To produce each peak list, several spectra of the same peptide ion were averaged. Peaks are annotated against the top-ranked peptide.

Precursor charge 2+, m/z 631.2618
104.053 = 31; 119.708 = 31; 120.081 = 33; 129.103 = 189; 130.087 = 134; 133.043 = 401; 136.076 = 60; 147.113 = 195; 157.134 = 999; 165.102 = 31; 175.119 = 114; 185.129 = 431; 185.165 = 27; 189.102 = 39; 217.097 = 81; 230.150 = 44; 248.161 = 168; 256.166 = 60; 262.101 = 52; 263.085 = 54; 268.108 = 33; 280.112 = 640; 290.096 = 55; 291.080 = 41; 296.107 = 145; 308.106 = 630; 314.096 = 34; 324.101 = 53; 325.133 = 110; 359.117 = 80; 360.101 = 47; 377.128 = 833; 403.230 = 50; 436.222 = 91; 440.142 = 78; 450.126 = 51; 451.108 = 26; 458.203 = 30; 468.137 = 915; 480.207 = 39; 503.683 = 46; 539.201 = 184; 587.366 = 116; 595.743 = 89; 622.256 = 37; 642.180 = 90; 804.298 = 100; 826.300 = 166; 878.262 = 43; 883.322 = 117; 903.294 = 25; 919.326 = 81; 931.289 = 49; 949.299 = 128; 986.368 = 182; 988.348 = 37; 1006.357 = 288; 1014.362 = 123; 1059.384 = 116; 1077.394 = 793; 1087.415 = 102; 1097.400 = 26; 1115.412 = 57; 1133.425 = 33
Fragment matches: y1 147.113, y2 248.161, y4 436.222, y8 919.326, y9 1006.357, y9^2+ 503.683, y10 1077.394, y10^2+ 539.201, y11^2+ 595.743, b2 185.129, b3 256.166, b5 480.207, b8 826.300, b9 883.322, b10 1014.362, b11 1115.412, y1-18 129.103, y1-17 130.087, y2-18 230.150, y9-18 988.348, y10-18 1059.384, b11-18 1097.400, a2 157.134, a10 986.368, a11 1087.415, precursor-18^2+ 622.256, immonium M 104.053, immonium C(cam) 133.043
Putative peptide: AIASDC(+57.02)ADGMTK, carrying a sodium ion in place of a proton (+21.982 Da) at an undetermined site
Match probability: 99%

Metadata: The biological source of the sample is Escherichia coli. Fragmentation was done with HCD.